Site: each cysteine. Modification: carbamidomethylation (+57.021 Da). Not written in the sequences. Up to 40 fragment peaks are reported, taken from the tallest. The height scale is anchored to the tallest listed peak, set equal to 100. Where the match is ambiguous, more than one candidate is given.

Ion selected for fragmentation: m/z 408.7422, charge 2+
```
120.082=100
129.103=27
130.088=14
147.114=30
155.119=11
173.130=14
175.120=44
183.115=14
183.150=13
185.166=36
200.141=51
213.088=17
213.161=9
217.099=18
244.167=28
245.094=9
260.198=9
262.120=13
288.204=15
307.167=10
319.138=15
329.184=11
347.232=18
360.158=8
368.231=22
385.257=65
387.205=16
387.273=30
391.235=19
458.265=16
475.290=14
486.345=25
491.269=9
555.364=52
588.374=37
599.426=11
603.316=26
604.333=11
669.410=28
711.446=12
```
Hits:
  FNGIPIR	confident
Formula: C38H61N11O9; Calculated monoisotopic mass: 815.4654 Da; Precursor error: +5.5 ppm; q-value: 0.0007; Observed mass: 815.470 Da; Residues the ladder does not order: none
Fragment annotation: 120.08 [immonium F], 385.26 [y3], 555.36 [y5], 175.12 [y1], 669.41 [y6], 368.23 [y3-17], 288.20 [y2], 319.14 [b3], 262.12 [b2], 245.09 [b2-17]

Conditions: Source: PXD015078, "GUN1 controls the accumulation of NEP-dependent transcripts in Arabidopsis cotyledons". The sample was taken from Arabidopsis thaliana. Conditions of this sample: strain: Col-0; genotype: wild type; material: seedlings (cotyledons); treatment: lincomycin; time: 6 days after sowing; extract: soluble protein fraction. Enzymatic digestion was performed using trypsin. Mass spectrometer used: Q Exactive.